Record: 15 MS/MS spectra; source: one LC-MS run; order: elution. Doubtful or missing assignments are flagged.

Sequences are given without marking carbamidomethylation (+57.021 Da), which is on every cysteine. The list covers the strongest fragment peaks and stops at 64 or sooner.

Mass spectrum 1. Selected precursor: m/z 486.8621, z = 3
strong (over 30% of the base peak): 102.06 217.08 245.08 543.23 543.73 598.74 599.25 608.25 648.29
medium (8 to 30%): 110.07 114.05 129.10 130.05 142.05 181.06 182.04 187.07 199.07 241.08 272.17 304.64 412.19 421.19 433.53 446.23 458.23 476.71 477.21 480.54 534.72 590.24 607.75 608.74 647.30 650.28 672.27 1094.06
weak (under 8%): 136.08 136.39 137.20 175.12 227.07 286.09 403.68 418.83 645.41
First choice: N[Deamidated]EEDEGHSNSSPR (secure)
Calculated mass: 1457.5655 Da
Precursor mass error: -0.7 ppm
Matched peaks:
mz,ion
175.12,y1+
272.17,y2+
446.23,y4+
647.30,y6+
421.19,y8++
543.23,y10++
607.75,y11++
672.27,y12++
245.08,b2+
412.19,y8-H2O++
476.71,y9-H2O++
477.21,y9-NH3++
534.72,y10-NH3++
598.74,y11-H2O++
599.25,y11-NH3++
227.07,b2-H2O+
217.08,a2+
187.07,internal EG
102.06,imm E
110.07,imm H

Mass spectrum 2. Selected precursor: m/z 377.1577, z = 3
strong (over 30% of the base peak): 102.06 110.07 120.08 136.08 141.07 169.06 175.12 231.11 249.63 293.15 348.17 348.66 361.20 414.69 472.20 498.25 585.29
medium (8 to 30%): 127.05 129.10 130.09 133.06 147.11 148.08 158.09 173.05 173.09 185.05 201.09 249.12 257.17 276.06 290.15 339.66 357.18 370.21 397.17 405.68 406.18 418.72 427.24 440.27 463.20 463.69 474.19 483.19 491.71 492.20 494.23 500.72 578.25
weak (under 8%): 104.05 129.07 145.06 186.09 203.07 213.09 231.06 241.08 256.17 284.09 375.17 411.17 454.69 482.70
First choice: EGDDQSHWR (probable)
Calculated mass: 1128.4584 Da
Precursor mass error: -6.3 ppm
Matched peaks:
mz,ion
175.12,y1+
361.20,y2+
498.25,y3+
249.63,y3++
585.29,y4+
293.15,y4++
357.18,y5++
414.69,y6++
472.20,y7++
500.72,y8++
158.09,y1-NH3+
348.17,y5-H2O++
348.66,y5-NH3++
405.68,y6-H2O++
463.20,y7-H2O++
463.69,y7-NH3++
491.71,y8-H2O++
492.20,y8-NH3++
169.06,b2-H2O+
284.09,b3-H2O+
102.06,a1+
145.06,internal GD-CO
173.05,internal GD
203.07,internal DD-CO
231.06,internal DD
110.07,imm H
406.18,y6-H2O++ iso1

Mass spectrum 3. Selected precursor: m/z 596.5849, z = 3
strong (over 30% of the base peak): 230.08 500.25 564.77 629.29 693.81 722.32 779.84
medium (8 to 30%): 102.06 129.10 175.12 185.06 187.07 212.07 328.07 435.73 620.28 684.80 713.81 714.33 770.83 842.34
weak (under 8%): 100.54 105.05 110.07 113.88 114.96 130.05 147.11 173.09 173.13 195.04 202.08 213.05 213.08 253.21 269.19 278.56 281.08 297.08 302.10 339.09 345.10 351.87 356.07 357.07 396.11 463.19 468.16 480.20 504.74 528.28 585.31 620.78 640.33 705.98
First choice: DNDGEEEEREGGAAGPR (secure)
Calculated mass: 1786.7354 Da
Precursor mass error: -1.4 ppm
Matched peaks:
mz,ion
175.12,y1+
528.28,y6+
585.31,y7+
435.73,y9++
500.25,y10++
564.77,y11++
629.29,y12++
693.81,y13++
722.32,y14++
779.84,y15++
230.08,b2+
345.10,b3+
620.28,y12-H2O++
620.78,y12-NH3++
684.80,y13-H2O++
713.81,y14-NH3++
770.83,y15-H2O++
212.07,b2-H2O+
213.05,b2-NH3+
328.07,b3-NH3+
202.08,a2+
187.07,internal GE
302.10,internal DGE
102.06,imm E

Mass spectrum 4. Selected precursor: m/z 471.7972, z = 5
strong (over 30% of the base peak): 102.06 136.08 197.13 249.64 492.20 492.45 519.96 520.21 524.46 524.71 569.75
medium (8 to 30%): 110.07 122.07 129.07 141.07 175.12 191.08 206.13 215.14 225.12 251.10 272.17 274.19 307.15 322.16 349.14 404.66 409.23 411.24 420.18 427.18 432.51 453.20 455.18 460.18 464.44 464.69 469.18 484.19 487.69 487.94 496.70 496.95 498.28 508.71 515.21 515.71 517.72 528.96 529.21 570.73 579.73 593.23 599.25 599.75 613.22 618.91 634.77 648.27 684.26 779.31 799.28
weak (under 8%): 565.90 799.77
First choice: ELEECQRN[Deamidated]HEGDEDDSHVR (favoured) or ELEECQ[Deamidated]RNHEGDEDDSHVR (outside chance) or ELEECQRNHEGDEDDSHVR as its M+1 isotope (outside chance)
Matched peaks under the best match:
mz,ion
175.12,y1+
274.19,y2+
411.24,y3+
206.13,y3++
498.28,y4+
249.64,y4++
307.15,y5++
515.21,y9++
579.73,y10++
648.27,y11++
432.51,y11+++
618.91,y15+++
599.25,b9++
420.18,y7-H2O++
570.73,y10-H2O++
225.12,b2-H2O+
464.69,b7-NH3++
102.06,a1+
215.14,a2+
110.07,imm H
599.75,b9++ iso1

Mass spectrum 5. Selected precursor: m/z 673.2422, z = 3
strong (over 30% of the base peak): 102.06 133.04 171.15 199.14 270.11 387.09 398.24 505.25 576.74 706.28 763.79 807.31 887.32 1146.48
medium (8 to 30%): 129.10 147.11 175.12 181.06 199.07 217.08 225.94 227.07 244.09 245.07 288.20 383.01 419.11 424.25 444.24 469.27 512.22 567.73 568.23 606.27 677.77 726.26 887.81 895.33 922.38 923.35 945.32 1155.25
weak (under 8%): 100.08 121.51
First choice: EDCSDGSDEKDCDCGLR (secure)
Calculated mass: 2016.7095 Da
Precursor mass error: -2.4 ppm
Matched peaks:
mz,ion
175.12,y1+
288.20,y2+
505.25,y4+
895.33,y7+
512.22,y8++
576.74,y9++
677.77,y11++
706.28,y12++
763.79,y13++
807.31,y14++
887.32,y15++
245.07,b2+
567.73,y9-H2O++
568.23,y9-NH3++
227.07,b2-H2O+
387.09,b3-H2O+
102.06,a1+
217.08,a2+
133.04,imm C(cam)

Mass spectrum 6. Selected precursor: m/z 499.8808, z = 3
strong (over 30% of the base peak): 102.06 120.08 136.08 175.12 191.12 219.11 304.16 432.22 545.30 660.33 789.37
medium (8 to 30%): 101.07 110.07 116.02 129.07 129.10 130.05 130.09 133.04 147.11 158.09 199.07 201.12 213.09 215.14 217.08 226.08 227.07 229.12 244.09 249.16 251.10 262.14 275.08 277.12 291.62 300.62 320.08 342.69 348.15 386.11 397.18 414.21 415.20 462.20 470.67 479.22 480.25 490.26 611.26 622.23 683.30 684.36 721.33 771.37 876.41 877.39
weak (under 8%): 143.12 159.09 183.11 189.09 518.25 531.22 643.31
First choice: AFENCSEDLQER (secure)
Calculated mass: 1496.6202 Da
Precursor mass error: +0.3 ppm
Matched peaks:
mz,ion
175.12,y1+
304.16,y2+
432.22,y3+
545.30,y4+
660.33,y5+
789.37,y6+
876.41,y7+
219.11,b2+
348.15,b3+
462.20,b4+
622.23,b5+
158.09,y1-NH3+
414.21,y3-H2O+
415.20,y3-NH3+
643.31,y5-NH3+
191.12,a2+
189.09,internal SE-CO
199.07,internal SE-H2O
201.12,internal DL-CO
217.08,internal SE
226.08,internal EN-H2O
229.12,internal DL
244.09,internal EN
275.08,internal NC
277.12,internal FE
101.07,imm Q
102.06,imm E
120.08,imm F
133.04,imm C(cam)

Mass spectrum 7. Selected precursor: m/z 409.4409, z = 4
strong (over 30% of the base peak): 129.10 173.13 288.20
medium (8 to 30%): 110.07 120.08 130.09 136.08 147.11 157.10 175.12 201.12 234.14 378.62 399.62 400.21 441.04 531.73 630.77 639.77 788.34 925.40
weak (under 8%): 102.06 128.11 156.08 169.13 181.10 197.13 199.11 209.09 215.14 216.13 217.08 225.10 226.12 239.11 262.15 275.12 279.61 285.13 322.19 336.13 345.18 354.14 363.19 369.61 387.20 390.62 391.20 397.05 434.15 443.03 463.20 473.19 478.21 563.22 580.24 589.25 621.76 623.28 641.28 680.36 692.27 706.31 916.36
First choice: GVSLTN[Deamidated]HHFYDESK (secure)
Calculated mass: 1633.7373 Da
Precursor mass error: -1.7 ppm
Matched peaks:
mz,ion
147.11,y1+
234.14,y2+
363.19,y3+
478.21,y4+
641.28,y5+
788.34,y6+
925.40,y7+
463.20,y7++
531.73,y8++
589.25,y9++
639.77,y10++
157.10,b2+
130.09,y1-NH3+
345.18,y3-H2O+
580.24,y9-H2O++
630.77,y10-H2O++
226.12,b3-H2O+
129.10,a2+
216.13,a3+
173.13,internal SL-CO
197.13,internal LT-H2O
201.12,internal SL
215.14,internal LT
217.08,internal TN[Deamidated]
275.12,internal HH
285.13,internal HF
336.13,internal TN[Deamidated]H-H2O
354.14,internal TN[Deamidated]H
563.22,internal HFYD
102.06,imm E
110.07,imm H
120.08,imm F
136.08,imm Y

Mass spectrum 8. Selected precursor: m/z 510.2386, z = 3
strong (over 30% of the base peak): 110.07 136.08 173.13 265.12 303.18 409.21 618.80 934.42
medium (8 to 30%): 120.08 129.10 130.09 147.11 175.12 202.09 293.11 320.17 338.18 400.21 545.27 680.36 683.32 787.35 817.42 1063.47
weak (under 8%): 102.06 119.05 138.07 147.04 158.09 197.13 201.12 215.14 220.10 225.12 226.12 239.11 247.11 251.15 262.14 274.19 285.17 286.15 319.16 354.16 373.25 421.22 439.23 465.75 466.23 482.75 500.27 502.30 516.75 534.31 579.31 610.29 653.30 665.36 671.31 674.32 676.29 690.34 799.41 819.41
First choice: YEFGSLREEDQR (secure)
Calculated mass: 1527.6954 Da
Precursor mass error: -0.9 ppm
Matched peaks:
mz,ion
175.12,y1+
303.18,y2+
676.29,y5+
516.75,y8++
545.27,y9++
618.80,y10++
683.32,y11++
293.11,b2+
158.09,y1-NH3+
285.17,y2-H2O+
286.15,y2-NH3+
610.29,y10-NH3++
674.32,y11-H2O++
265.12,a2+
173.13,internal SL-CO
201.12,internal SL
102.06,imm E
120.08,imm F
136.08,imm Y

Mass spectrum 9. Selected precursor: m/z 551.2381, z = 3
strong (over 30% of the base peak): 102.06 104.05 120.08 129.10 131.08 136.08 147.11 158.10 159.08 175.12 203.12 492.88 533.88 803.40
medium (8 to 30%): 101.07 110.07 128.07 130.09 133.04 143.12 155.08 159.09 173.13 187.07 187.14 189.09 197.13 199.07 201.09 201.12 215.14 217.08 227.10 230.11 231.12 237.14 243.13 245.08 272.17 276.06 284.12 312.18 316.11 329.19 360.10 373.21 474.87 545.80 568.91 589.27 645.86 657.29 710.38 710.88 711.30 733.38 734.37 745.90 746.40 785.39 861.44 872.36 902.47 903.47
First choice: MVDEN[Deamidated]CVGFDHTVK (probable)
Calculated mass: 1650.7018 Da
Precursor mass error: -5.6 ppm
Matched peaks:
mz,ion
147.11,y1+
803.40,y7+
902.47,y8+
589.27,y10++
711.30,y12++
231.12,b2+
129.10,y1-H2O+
130.09,y1-NH3+
785.39,y7-H2O+
203.12,a2+
360.10,internal DEN[Deamidated]
102.06,imm E
104.05,imm M
110.07,imm H
120.08,imm F
133.04,imm C(cam)

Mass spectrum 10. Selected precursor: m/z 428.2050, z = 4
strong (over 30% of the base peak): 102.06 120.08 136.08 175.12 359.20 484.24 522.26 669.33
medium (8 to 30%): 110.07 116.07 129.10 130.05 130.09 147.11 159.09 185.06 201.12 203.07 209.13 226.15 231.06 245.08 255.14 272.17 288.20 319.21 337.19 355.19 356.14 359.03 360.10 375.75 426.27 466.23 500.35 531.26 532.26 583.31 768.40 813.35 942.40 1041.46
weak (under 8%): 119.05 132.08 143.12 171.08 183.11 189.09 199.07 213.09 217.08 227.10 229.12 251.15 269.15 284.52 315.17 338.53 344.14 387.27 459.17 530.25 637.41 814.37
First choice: KPEEVDDEVFYSPR (secure)
Calculated mass: 1708.7944 Da
Precursor mass error: -2.1 ppm
Matched peaks:
mz,ion
175.12,y1+
272.17,y2+
359.20,y3+
522.26,y4+
669.33,y5+
768.40,y6+
226.15,b2+
355.19,b3+
484.24,b4+
583.31,b5+
813.35,b7+
942.40,b8+
1041.46,b9+
255.14,y2-NH3+
209.13,b2-NH3+
337.19,b3-H2O+
466.23,b4-H2O+
201.12,internal EV-CO
203.07,internal DD-CO
217.08,internal DE-CO
227.10,internal PE
229.12,internal EV
231.06,internal DD
245.08,internal DE
344.14,internal EVD
356.14,internal PEE
360.10,internal DDE
459.17,internal EVDD
102.06,imm E
120.08,imm F
136.08,imm Y

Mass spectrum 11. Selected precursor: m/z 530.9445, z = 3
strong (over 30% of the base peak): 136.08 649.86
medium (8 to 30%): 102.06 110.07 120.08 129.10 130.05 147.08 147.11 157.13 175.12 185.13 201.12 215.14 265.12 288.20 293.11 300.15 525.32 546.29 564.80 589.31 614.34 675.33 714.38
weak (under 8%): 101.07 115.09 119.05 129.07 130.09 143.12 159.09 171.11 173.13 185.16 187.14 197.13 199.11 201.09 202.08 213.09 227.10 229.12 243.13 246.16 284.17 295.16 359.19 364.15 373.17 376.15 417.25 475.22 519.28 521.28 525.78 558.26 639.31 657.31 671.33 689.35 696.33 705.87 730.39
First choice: YEAVSPERLELER (probable)
Calculated mass: 1589.8049 Da
Precursor mass error: +4.2 ppm
Matched peaks:
mz,ion
175.12,y1+
417.25,y3+
546.29,y4+
521.28,y8++
564.80,y9++
614.34,y10++
649.86,y11++
714.38,y12++
293.11,b2+
364.15,b3+
705.87,y12-NH3++
265.12,a2+
143.12,internal AV-CO
171.11,internal AV
199.11,internal PE-CO
201.09,internal EA
215.14,internal LE-CO
227.10,internal PE
243.13,internal LE
300.15,internal EAV
102.06,imm E
136.08,imm Y

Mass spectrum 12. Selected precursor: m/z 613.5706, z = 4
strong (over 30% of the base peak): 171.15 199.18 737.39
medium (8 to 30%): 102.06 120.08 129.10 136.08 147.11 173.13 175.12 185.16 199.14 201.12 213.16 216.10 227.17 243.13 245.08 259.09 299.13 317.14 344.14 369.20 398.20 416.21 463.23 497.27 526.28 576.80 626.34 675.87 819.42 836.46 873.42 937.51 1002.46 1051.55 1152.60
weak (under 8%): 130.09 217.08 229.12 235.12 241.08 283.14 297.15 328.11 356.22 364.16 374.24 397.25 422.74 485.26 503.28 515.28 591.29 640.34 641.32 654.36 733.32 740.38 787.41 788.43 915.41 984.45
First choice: LIEESSVDEVVVTNTVPHEVQK (secure)
Calculated mass: 2450.2540 Da
Precursor mass error: -0.3 ppm
Matched peaks:
mz,ion
147.11,y1+
374.24,y3+
503.28,y4+
640.34,y5+
737.39,y6+
369.20,y6++
836.46,y7+
937.51,y8+
1051.55,y9+
526.28,y9++
1152.60,y10+
576.80,y10++
626.34,y11++
675.87,y12++
227.17,b2+
356.22,b3+
485.26,b4+
873.42,b8+
1002.46,b9+
129.10,y1-H2O+
130.09,y1-NH3+
641.32,b6-H2O+
740.38,b7-H2O+
984.45,b9-H2O+
199.18,a2+
171.15,internal VV-CO
173.13,internal VT-CO
199.14,internal VV
201.12,internal VT
216.10,internal TN
217.08,internal ES
229.12,internal EV
235.12,internal PH
241.08,internal EE-H2O
243.13,internal IE
245.08,internal DE
259.09,internal EE
299.13,internal TNT-H2O
317.14,internal TNT
344.14,internal VDE
364.16,internal PHE
416.21,internal VTNT
463.23,internal VPHE
591.29,internal PHEVQ
102.06,imm E

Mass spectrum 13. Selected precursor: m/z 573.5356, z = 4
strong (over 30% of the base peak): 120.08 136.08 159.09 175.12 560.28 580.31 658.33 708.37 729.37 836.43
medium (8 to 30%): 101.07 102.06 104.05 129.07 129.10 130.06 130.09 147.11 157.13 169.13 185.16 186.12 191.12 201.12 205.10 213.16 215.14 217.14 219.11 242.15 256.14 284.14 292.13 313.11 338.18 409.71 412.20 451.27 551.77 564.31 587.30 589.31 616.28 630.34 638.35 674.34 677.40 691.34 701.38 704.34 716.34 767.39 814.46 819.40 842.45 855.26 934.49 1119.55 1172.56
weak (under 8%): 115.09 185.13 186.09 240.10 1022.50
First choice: IREGMAALQSDPWQQELYR (secure)
Calculated mass: 2290.1165 Da
Precursor mass error: -1.4 ppm
Matched peaks:
mz,ion
175.12,y1+
338.18,y2+
451.27,y3+
580.31,y4+
708.37,y5+
836.43,y6+
1022.50,y7+
1119.55,y8+
560.28,y8++
587.30,b5+
658.33,b6+
729.37,b7+
842.45,b8+
1172.56,b11+
691.34,y5-NH3+
819.40,y6-NH3+
409.71,y6-H2O++
551.77,y8-NH3++
716.34,y11-H2O++
191.12,b3-H2O++
630.34,a6+
701.38,a7+
814.46,a8+
157.13,internal AL-CO
185.13,internal AL
242.15,internal LQ
256.14,internal PW-CO
284.14,internal PW
412.20,internal PWQ
101.07,imm Q
102.06,imm E
104.05,imm M
136.08,imm Y
159.09,imm W

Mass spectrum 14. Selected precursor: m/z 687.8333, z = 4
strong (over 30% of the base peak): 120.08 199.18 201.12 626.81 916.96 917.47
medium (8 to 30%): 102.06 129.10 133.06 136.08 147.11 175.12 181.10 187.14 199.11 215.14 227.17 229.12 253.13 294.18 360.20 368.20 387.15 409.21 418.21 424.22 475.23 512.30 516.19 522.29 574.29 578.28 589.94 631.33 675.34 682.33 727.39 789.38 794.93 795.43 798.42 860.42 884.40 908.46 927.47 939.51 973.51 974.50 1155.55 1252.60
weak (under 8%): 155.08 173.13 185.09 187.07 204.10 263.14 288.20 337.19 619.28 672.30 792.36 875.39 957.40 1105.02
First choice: DLPTIPGVTSPSSDEPPMEASQSHLR (probable)
Calculated mass: 2747.3072 Da
Precursor mass error: -1.1 ppm
Matched peaks:
mz,ion
175.12,y1+
288.20,y2+
512.30,y4+
727.39,y6+
798.42,y7+
927.47,y8+
1155.55,y10+
578.28,y10++
1252.60,y11+
626.81,y11++
418.21,y11+++
792.36,y14++
884.40,y16++
589.94,y16+++
1105.02,y21++
229.12,b2+
682.33,y12-H2O++
875.39,y16-H2O++
409.21,b4-H2O+
522.29,b5-H2O+
201.12,a2+
387.15,internal PSSD
516.19,internal PSSDE
102.06,imm E

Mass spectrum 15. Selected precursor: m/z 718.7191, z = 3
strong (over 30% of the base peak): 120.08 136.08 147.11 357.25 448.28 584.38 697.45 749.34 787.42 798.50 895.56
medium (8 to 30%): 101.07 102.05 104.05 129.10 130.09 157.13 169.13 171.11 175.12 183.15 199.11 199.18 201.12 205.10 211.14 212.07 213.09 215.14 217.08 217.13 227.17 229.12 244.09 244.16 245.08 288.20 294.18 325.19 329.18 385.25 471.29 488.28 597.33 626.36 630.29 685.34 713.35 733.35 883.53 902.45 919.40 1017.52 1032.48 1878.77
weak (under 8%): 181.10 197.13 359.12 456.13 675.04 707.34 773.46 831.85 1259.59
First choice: FPTLTNIN[Deamidated]ENNPTLLNPIK (uncertain) or FPTLTNINENN[Deamidated]PTLLNPIK (outside chance) or FPTLTNINEN[Deamidated]NPTLLNPIK (outside chance) or FPTLTN[Deamidated]INENNPTLLNPIK (outside chance)
The doubt is over which residue is modified.
Matched peaks under the best match:
mz,ion
147.11,y1+
357.25,y3+
471.29,y4+
584.38,y5+
697.45,y6+
798.50,y7+
895.56,y8+
448.28,y8++
787.42,b7+
902.45,b8+
1259.59,b11+
129.10,y1-H2O+
130.09,y1-NH3+
217.13,a2+
171.11,internal PT-CO
181.10,internal PT-H2O
183.15,internal PI-CO
197.13,internal TL-H2O
199.11,internal PT
199.18,internal LL-CO
201.12,internal IN[Deamidated]-CO
211.14,internal PI
215.14,internal TL
217.08,internal N[Deamidated]E-CO
227.17,internal LL
229.12,internal IN[Deamidated]
244.09,internal EN
245.08,internal N[Deamidated]E
325.19,internal LNP
329.18,internal LTN
359.12,internal N[Deamidated]EN
102.05,imm E
120.08,imm F

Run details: Organism of origin: Homo sapiens. Experimental condition: material: colorectal tissue, microdissected cells (FFPE); clinical group: adenoma. The digest was prepared with trypsin. For these spectra the fragmentation method was HCD.